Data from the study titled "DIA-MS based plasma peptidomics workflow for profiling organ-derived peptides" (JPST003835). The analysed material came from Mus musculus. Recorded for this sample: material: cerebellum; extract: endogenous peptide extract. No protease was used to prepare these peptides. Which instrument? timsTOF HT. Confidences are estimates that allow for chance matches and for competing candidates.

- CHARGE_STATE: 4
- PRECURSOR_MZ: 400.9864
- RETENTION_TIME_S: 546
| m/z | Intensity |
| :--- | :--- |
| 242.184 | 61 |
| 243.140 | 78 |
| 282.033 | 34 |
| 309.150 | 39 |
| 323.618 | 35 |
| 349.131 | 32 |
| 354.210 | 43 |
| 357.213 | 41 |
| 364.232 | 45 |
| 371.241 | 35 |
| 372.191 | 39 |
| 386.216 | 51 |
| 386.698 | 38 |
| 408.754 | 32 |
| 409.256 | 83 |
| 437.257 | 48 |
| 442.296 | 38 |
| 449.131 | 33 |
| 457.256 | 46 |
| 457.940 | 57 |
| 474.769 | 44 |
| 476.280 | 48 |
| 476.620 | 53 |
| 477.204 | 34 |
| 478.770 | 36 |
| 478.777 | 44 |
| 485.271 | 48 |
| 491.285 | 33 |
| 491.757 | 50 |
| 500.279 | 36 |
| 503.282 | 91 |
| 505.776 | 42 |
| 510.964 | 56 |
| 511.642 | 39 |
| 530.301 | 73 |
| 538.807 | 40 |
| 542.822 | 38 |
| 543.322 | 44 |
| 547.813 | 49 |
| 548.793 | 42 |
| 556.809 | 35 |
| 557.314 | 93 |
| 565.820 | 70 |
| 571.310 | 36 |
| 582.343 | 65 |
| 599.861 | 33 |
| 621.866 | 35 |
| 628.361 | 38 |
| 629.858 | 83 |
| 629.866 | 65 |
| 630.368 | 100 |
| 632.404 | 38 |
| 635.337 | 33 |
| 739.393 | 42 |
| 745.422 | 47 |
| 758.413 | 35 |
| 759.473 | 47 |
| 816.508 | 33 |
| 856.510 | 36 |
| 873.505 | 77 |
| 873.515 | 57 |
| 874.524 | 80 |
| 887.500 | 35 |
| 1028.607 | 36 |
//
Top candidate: ASALKAWGGKKENLK
Assignment confidence: confident
Also possible: none found
Formula: C72H121N21O20
Theoretical neutral mass: 1599.9097 Da
Intensity explained: 31%
Cleavages seen: 8 of 14
Species: Mus musculus
Precursor neutral mass: 1599.916 Da
Peak labels: 503.282 is y4; 759.473 is y6; 408.754 is y7^2; 873.515 is y8; 437.257 is y8^2; 530.301 is y9^2; 565.820 is y10^2; 629.866 is y11^2; 457.940 is y12^3; 357.213 is y3-NH3; 485.271 is y4-H2O; 243.140 is y4-H2O^2; 556.809 is y10-H2O^2; 371.241 is int(GGKK); 386.216 is int(KAW); 500.279 is int(KKEN); 630.368 is y11^2 M+1